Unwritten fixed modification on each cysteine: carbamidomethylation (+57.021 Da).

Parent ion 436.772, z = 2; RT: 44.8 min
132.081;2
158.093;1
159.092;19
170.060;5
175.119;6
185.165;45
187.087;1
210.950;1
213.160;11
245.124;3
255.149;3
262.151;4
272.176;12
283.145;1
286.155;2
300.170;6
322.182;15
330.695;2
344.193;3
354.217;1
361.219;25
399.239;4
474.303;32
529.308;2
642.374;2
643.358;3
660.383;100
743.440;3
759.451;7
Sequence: LVWIVSR
P(correct): 0.99
Alternatives: nothing close
Modified residues: none; Chemical formula: C42H69N11O9; Matched intensity: 94%; Cleavages seen: 6 of 6; Protein: Cyclin-G2 (CCNG2, Q16589); Residues: 268-274; Species: Homo sapiens; Measured neutral mass: 871.529 Da; Residues whose order the peaks leave open: none
Peak annotations: [(158.09, "y1-NH3"), (159.09, "immonium W"), (175.12, "y1"), (185.17, "a2"), (213.16, "b2"), (245.12, "y2-NH3"), (262.15, "y2"), (272.18, "int(WI-CO)"), (286.16, "int(VW)"), (300.17, "int(WI)"), (322.18, "y5-NH3 2+"), (330.70, "y5 2+"), (344.19, "y3-NH3"), (361.22, "y3"), (399.24, "b3"), (474.30, "y4"), (642.37, "y5-H2O"), (643.36, "y5-NH3"), (660.38, "y5"), (759.45, "y6")]

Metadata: Species sampled: Homo sapiens. Digestion was done with trypsin. Dissociation method: HCD.